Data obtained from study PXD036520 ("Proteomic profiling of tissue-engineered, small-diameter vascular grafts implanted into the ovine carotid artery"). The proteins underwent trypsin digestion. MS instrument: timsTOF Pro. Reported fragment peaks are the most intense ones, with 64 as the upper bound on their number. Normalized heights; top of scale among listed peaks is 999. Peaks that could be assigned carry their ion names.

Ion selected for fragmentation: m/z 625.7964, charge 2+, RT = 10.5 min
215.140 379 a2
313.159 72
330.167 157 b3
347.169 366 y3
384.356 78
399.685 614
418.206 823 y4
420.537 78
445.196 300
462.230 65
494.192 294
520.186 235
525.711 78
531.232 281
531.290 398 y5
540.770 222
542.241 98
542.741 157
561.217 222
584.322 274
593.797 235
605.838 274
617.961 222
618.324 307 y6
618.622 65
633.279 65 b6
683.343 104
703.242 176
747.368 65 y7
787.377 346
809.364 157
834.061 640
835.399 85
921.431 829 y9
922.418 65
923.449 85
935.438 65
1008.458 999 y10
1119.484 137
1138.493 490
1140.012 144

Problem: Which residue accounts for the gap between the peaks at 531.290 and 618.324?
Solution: Taking the difference yields 87.034, in agreement with serine (S), residue mass 87.032.

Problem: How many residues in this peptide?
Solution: The peptide has 12 residues.

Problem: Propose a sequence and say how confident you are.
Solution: IESSSESLAN[Deamidated]GR
Conf.: probable, 90%

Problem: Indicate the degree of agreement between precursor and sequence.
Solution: The error is -0.3 ppm relative to the theoretical m/z of 625.7966.

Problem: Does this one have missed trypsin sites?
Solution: No, none.

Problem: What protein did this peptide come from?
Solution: Heparan sulfate proteoglycan 2 (HSPG2, A0AC11C1J8), residues 2566 to 2577; number of other genes with the same peptide: 1.